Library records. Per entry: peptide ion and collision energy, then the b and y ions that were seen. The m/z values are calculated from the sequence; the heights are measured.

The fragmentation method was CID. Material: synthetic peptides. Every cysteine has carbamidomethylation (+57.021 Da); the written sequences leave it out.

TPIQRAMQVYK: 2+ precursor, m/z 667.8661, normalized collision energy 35
199.108 1 b2
310.176 45 y2
312.192 4 b3
334.198 1 b6^2+
334.675 1 y5^2+
370.194 1 y6^2+
399.718 2 b7^2+
409.245 17 y3
440.250 4 b4
448.245 2 y7^2+
463.747 19 b8^2+
512.274 5 y8^2+
513.282 28 b9^2+
537.303 25 y4
568.816 15 y9^2+
594.813 16 b10^2+
596.352 17 b5
617.342 32 y10^2+
739.381 9 y6
798.429 22 b7
895.482 10 y7
926.488 35 b8
1023.540 12 y8
1025.556 100 b9
1136.625 6 y9
1188.619 50 b10

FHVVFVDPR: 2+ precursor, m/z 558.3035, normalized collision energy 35
175.119 6 y1
242.139 2 b4^2+
272.172 76 y2
285.135 21 b2
317.171 1 y5^2+
365.208 1 b6^2+
384.203 22 b3
387.199 2 y3
416.240 1 y7^2+
471.248 1 b8^2+
483.271 11 b4
484.769 6 y8^2+
486.267 5 y4
630.340 6 b5
633.336 11 y5
729.408 6 b6
732.404 24 y6
831.472 28 y7
844.435 100 b7
941.488 1 b8
968.531 2 y8

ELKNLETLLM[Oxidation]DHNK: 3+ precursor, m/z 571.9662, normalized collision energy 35
186.118 4 b3^2+
199.611 13 y3^2+
243.134 20 b2
243.140 20 b4^2+
257.124 10 y4^2+
261.156 55 y2
330.642 30 y5^2+
364.203 11 b6^2+
371.229 16 b3
387.184 48 y6^2+
398.215 56 y3
471.269 42 b8^2+
485.272 29 b4
494.250 89 y8^2+
513.242 54 y4
558.771 30 y9^2+
598.356 7 b5
601.328 10 b10^2+
615.313 40 y10^2+
660.277 90 y5
672.335 98 y11^2+
727.371 88 b12^2+
727.398 88 b6
736.382 50 y12^2+
773.361 100 y6
784.393 65 b13^2+
828.446 17 b7
886.445 11 y7
941.530 10 b8
987.493 15 y8
1054.614 2 b9
1201.650 1 b10
1316.677 1 b11

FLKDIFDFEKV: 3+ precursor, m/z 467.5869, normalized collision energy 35
188.116 1 y3^2+
195.131 1 b3^2+
246.181 4 y2
252.644 1 b4^2+
261.160 28 b2
261.650 28 y4^2+
309.186 2 b5^2+
319.163 24 y5^2+
375.224 21 y3
382.721 34 b6^2+
389.255 2 b3
392.697 17 y6^2+
440.234 52 b7^2+
449.239 5 y7^2+
504.282 6 b4
506.753 1 y8^2+
513.768 6 b8^2+
522.292 54 y4
570.800 52 y9^2+
578.290 3 b9^2+
617.366 39 b5
627.342 14 y10^2+
637.319 100 y5
642.337 10 b10^2+
764.434 15 b6
784.388 3 y6
879.461 7 b7
897.472 1 y7
1012.499 1 y8
1026.530 1 b8
1155.572 3 b9

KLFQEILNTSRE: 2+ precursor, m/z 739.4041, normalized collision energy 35
242.186 6 b2
304.162 4 y2
360.188 1 y6^2+
380.224 1 b6^2+
389.255 10 b3
391.194 14 y3
481.251 1 y8^2+
492.241 26 y4
517.313 5 b4
544.311 2 b9^2+
545.280 3 y9^2+
606.284 78 y5
646.356 13 b5
665.878 64 b11^2+
675.357 16 y11^2+
719.368 92 y6
759.440 20 b6
832.452 76 y7
872.524 34 b7
961.495 81 y8
986.567 11 b8
1087.615 9 b9
1089.553 62 y9
1174.647 3 b10
1236.622 100 y10
1330.748 1 b11
1349.706 46 y11

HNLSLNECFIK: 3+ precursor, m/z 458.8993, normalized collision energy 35
147.113 29 y1
183.100 4 b3^2+
204.136 1 y3^2+
226.616 9 b4^2+
252.109 3 b2
260.197 15 y2
283.158 10 b5^2+
284.152 6 y4^2+
340.180 19 b6^2+
348.673 10 y5^2+
365.193 8 b3
404.701 58 b7^2+
405.694 100 y6^2+
407.265 17 y3
452.225 87 b4
462.236 2 y7^2+
484.716 4 b8^2+
505.752 4 y8^2+
558.251 28 b9^2+
565.309 57 b5
567.296 46 y4
614.793 83 b10^2+
619.316 1 y10^2+
679.352 15 b6
696.339 47 y5
808.395 2 b7
810.381 42 y6
923.466 1 y7
968.425 1 b8
1010.498 1 y8
1115.494 5 b9

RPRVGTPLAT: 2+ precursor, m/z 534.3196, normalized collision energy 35
191.103 2 y2
254.161 19 b2
283.680 1 b5^2+
304.187 1 y3
334.204 5 b6^2+
382.730 4 b7^2+
401.239 10 y4
407.743 2 y8^2+
410.262 9 b3
439.272 49 b8^2+
456.269 1 y9^2+
474.791 100 b9^2+
502.287 4 y5
509.331 2 b4
559.309 1 y6
566.352 1 b5
658.377 1 y7
667.400 1 b6
764.453 1 b7
814.478 19 y8
877.537 2 b8
911.531 19 y9
948.574 2 b9